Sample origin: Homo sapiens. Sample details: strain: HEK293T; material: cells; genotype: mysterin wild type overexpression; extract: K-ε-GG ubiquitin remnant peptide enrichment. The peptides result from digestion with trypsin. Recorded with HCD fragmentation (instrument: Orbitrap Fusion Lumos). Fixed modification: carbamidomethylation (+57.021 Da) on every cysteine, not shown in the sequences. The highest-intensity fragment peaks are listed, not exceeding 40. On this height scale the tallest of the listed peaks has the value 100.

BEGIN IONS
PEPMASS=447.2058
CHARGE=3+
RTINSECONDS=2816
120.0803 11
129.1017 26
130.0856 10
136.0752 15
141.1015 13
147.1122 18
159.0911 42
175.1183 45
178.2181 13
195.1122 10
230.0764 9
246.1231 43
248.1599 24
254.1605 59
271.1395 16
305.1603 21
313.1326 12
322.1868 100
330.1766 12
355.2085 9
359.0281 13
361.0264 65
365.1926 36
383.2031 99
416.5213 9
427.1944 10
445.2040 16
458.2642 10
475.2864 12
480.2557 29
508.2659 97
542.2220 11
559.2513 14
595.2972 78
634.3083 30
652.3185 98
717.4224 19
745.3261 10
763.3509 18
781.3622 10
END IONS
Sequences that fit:
* SK[+114.0429]DNEGSWFR (high, 99%)
Molecular formula: C57H82N18O20
Matched intensity: 56%
Bond coverage: 8 of 9
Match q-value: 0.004
Protein: Protein NipSnap homolog 1 (NIPSNAP1, Q9BPW8)
Residues: 36-45
Taxon: Homo sapiens
Stretches of unproven order: S1-K2
Fragment annotation: 120.08: imm(F); 159.09: imm(W); 175.12: y1; 230.08: int DN; 246.12: y3-NH3 2+; 305.16: y2-NH3; 322.19: y2; 330.18: b2; 427.19: b3-H2O; 445.20: b3; 508.27: y3; 542.22: b4-NH3; 559.25: b4; 595.30: y4; 634.31: y5-H2O; 652.32: y5; 763.35: y6-H2O; 781.36: y6